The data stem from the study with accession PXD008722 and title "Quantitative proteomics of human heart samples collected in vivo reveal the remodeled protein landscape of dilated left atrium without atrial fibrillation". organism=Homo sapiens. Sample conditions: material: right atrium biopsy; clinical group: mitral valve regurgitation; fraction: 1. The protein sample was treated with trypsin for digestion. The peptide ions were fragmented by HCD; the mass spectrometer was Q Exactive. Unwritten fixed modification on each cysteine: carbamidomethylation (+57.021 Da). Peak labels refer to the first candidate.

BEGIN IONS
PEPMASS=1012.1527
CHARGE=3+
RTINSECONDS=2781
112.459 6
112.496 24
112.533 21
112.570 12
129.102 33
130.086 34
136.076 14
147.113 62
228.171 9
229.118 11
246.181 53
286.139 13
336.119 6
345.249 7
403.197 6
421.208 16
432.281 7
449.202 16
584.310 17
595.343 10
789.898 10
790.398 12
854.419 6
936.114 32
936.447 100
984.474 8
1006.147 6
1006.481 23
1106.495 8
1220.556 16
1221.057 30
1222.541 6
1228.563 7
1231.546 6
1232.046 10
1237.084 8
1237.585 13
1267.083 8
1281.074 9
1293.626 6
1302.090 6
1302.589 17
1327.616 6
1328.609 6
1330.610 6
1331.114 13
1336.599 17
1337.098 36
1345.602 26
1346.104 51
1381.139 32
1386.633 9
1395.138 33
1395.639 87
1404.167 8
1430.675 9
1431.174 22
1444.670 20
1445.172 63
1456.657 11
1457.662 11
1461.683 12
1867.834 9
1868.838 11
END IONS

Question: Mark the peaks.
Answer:
mz,ion
147.113,y1+
246.181,y2+
345.249,y3+
432.281,y4+
595.343,y5+
584.310,y9++
789.898,y13++
854.419,y14++
1237.084,y20++
1293.626,y21++
936.114,y23+++
229.118,b2+
286.139,b3+
449.202,b4+
1327.616,b11+
1456.657,b12+
1867.834,b16+
1220.556,b20++
1302.090,b21++
1345.602,b22++
1395.138,b23++
1444.670,b24++
129.102,y1-H2O+
130.086,y1-NH3+
228.171,y2-H2O+
1228.563,y20-NH3++
1336.599,b22-H2O++
1337.098,b22-NH3++
1386.633,b23-NH3++
421.208,a4+
1006.147,prec-H2O+++
1006.481,prec-NH3+++
336.119,int. DGY
136.076,imm(Y)
790.398,y13++ M+1
936.447,y23+++ M+1
1221.057,b20++ M+1
1237.585,y20++ M+1
1328.609,b11+ M+1
1346.104,b22++ M+1
1395.639,b23++ M+1
1445.172,b24++ M+1
1457.662,b12+ M+1
1868.838,b16+ M+1

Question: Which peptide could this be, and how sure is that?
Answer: IDGYITSYREEEQPADRWTEYSVVK (99%)